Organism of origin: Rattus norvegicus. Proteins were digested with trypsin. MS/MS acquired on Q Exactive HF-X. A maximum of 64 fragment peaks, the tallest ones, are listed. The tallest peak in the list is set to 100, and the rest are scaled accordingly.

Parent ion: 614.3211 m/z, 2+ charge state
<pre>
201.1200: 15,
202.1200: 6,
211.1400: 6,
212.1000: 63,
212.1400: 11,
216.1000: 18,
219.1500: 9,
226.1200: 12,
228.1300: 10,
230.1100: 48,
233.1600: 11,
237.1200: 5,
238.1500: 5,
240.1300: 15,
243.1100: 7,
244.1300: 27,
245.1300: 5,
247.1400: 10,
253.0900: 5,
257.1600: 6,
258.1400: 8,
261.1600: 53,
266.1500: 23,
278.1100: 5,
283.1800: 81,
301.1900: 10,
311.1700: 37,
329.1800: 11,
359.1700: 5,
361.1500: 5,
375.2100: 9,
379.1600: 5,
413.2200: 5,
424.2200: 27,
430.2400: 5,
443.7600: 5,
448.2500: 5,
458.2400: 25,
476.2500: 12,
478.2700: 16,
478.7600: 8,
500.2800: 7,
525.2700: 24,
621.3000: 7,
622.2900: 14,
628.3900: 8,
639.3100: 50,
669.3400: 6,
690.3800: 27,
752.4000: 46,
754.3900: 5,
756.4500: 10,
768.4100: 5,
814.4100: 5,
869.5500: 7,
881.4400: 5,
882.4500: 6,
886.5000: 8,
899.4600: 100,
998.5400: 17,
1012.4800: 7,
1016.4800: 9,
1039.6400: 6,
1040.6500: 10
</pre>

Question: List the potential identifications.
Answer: AGTVFINTYNK (99%)

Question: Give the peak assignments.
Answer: a(3) = 202.1200, b(3)-H2O = 212.1000, NT internal = 216.1000, b(3) = 230.1100, y(2)-NH3 = 244.1300, y(2) = 261.1600, a(4) = 301.1900, b(4)-H2O = 311.1700, b(4) = 329.1800, NTY-H2O internal = 361.1500, NTY internal = 379.1600, y(3) = 424.2200, b(5)-H2O = 458.2400, b(5) = 476.2500, y(4) = 525.2700, y(5)-H2O = 621.3000, y(5)-NH3 = 622.2900, y(5) = 639.3100, y(6) = 752.4000, y(7)-H2O = 881.4400, y(7)-NH3 = 882.4500, y(7) = 899.4600, y(8) = 998.5400